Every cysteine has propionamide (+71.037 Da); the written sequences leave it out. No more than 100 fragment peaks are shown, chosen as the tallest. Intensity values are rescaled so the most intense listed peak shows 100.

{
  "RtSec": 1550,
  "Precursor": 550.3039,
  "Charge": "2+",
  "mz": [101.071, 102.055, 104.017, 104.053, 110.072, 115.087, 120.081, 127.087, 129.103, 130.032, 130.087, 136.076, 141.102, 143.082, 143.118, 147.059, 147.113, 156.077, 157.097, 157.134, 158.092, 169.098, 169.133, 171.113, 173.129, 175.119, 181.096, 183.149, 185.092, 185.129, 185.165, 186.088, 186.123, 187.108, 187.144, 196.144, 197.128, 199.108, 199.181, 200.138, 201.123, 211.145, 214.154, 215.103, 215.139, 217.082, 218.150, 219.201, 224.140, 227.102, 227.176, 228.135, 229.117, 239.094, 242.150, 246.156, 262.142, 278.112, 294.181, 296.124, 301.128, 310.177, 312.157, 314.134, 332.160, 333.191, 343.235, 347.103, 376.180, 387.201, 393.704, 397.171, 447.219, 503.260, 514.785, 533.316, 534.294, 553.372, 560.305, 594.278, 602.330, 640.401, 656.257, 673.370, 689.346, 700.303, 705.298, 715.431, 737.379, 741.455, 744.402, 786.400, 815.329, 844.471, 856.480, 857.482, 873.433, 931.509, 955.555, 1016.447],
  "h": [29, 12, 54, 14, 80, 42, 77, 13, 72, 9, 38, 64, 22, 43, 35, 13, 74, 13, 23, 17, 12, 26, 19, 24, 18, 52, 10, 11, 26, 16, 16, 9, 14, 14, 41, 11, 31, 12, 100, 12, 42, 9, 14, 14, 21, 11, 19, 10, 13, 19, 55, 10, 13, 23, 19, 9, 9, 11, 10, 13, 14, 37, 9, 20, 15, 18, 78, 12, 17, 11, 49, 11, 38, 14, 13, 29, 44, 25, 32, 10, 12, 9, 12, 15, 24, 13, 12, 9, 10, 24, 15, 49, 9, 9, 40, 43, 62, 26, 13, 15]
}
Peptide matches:
- LLSPEIANDK	0.99
Modifications: none
Calculated mass: 1098.5921 Da
Error: +1.1 ppm
Matched intensity: 27%
Bonds covered: 8 of 9
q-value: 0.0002
Precursor neutral mass: 1098.593 Da
Annotation: 199.181 a(2), 147.113 y(1), 129.103 y(1)-H2O, 873.433 y(8), 227.176 b(2), 786.400 y(7), 393.704 y(7)^2, 130.087 y(1)-NH3, 447.219 y(4), 560.305 y(5), 689.346 y(6), 314.134 int. SPE, 376.180 y(3), 296.124 int. SPE-H2O, 102.055 immonium E, 262.142 y(2)
Apparently also in the isolation window: YHFEQPTAAVQEAR (3+), giving 175.119 y(1), 246.156 y(2), 301.128 b(2), 503.260 y(4), 602.330 y(5), 705.298 b(5), 744.402 y(7)

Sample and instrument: Digestion was done with trypsin. Instrument for these spectra: Q Exactive.